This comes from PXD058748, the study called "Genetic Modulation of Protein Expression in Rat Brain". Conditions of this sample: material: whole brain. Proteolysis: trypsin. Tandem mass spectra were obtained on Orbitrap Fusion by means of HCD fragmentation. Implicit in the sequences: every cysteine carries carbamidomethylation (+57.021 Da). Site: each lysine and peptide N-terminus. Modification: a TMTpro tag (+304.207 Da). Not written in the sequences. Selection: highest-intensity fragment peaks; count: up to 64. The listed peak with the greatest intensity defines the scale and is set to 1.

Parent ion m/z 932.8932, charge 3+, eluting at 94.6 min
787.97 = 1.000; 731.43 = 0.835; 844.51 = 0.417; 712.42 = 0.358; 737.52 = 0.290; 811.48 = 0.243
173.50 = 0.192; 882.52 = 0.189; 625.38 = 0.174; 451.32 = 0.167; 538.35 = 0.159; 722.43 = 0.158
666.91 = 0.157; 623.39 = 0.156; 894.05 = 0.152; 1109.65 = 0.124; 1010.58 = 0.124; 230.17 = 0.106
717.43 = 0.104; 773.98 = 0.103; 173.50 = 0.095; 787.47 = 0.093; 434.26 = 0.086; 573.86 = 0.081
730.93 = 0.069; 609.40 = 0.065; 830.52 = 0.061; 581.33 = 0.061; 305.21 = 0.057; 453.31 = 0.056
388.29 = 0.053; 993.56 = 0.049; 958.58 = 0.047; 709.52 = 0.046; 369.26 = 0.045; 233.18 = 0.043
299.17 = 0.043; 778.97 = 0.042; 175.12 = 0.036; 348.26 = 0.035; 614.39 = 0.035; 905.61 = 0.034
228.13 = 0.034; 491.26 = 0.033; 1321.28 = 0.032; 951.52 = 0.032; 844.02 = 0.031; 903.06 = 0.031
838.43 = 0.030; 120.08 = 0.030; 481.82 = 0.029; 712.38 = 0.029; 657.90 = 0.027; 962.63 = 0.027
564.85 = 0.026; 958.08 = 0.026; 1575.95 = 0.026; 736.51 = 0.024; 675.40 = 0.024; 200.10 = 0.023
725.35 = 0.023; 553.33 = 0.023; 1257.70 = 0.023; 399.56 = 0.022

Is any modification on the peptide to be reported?
No, none.

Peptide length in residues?
19 residues.

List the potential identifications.
KPAGPSVSELIVQAVSSSK
Probability correct: 0.99

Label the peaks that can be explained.
200.10 = internal-QA | 228.13 = internal-VQ | 299.17 = internal-VQA | 305.21 = cleaved tag | 369.26 = b1++ | 451.32 = y1 | 453.31 = b3++ | 481.82 = b4++ | 538.35 = y2 | 564.85 = b6-H2O++ | 573.86 = b6++ | 614.39 = b7-H2O++ | 623.39 = b7++ | 625.38 = y3 | 657.90 = b8-H2O++ | 666.91 = b8++ | 709.52 = a1 | 712.42 = y4 | 722.43 = b9-H2O++ | 731.43 = b9++ | 737.52 = b1 | 778.97 = b10-H2O++ | 787.97 = b10++ | 811.48 = y5 | 844.51 = b11++ | 882.52 = y6 | 894.05 = b12++ | 905.61 = b3 | 958.08 = b13++ | 958.58 = b13++ isotope | 962.63 = b4 | 993.56 = y7-NH3 | 1010.58 = y7 | 1109.65 = y8

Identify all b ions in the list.
b1, b3, b4, b6, b7, b8, b9, b10, b11, b12 and b13.

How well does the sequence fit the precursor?
The m/z calculates to 932.8932, so the error is 0.0 ppm.

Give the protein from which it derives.
Histone H1.1 (H1-1, D4A3K5), residues 36 to 54.

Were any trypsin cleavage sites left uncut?
No, none.